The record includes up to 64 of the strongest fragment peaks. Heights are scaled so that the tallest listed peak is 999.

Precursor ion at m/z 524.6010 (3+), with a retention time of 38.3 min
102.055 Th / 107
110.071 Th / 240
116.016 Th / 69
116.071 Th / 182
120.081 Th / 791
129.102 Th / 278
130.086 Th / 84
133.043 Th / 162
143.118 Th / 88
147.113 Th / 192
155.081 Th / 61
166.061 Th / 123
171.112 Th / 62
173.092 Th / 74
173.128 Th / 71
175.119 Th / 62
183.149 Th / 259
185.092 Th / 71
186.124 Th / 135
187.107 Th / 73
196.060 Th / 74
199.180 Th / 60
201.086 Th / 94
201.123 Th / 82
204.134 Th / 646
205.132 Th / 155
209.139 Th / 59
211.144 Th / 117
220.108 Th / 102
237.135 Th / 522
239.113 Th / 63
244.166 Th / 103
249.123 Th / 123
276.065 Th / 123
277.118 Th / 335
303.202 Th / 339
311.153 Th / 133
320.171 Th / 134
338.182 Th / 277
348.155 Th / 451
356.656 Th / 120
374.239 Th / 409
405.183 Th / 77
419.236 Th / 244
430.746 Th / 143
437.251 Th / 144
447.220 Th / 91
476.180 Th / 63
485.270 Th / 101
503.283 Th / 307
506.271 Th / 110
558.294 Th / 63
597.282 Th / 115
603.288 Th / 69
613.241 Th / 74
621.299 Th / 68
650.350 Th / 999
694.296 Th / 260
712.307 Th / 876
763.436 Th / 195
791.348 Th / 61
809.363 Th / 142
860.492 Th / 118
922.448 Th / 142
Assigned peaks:
y1 +K	147.113
y2 +G	204.134
y3 +V	303.202
y4 +A	374.239
y5 +E	503.283
y6 +F	650.350
y7 +L	763.436
y8 +P	860.492
y8^2	430.746
b2 +VH	237.135
b3 +T	338.182
b4 +V	437.251
b5 +C(cam)	597.282
b6 +D	712.307
b6^2	356.656
b7 +P	809.363
b7^2	405.183
b8 +L	922.448
y1-H2O	129.102
y1-NH3	130.086
y2-H2O	186.124
y2-NH3	187.107
y5-H2O	485.270
b3-H2O	320.171
b4-H2O	419.236
b6-H2O	694.296
b7-H2O	791.348
a2	209.139
internal-AV-CO	143.118
internal-AV	171.112
internal-EA-CO	173.092
internal-TV-CO	173.128
internal-PL-CO	183.149
internal-EA	201.086
internal-TV	201.123
internal-PL	211.144
internal-HT	239.113
internal-FE-CO	249.123
internal-C(cam)D	276.065
internal-FE	277.118
internal-FEA	348.155
internal-FEAV	447.220
internal-TVC(cam)D	476.180
internal-PLFEA	558.294
Imm-E	102.055
Imm-H	110.071
Imm-F	120.081
Imm-C(cam)	133.043
Peptide call: VHTVC(cam)DPLFEAVGK - 99%
Modifications: carbamidomethylation on C5; Molecular formula: C70H110N18O21S; Calculated monoisotopic mass: 1570.7814 Da; Mass error: -0.1 ppm; Share of listed intensity explained: 88%; Bond coverage: 12 of 13; Precursor neutral mass: 1570.781 Da

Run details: Material from Homo sapiens was analysed. The sample: run type: fraction series; strain: HCCLM3; material: cells; health: hepatocellular carcinoma; method: Q Exactive, data-dependent LC-MS/MS. The technique used to fragment the peptides was HCD.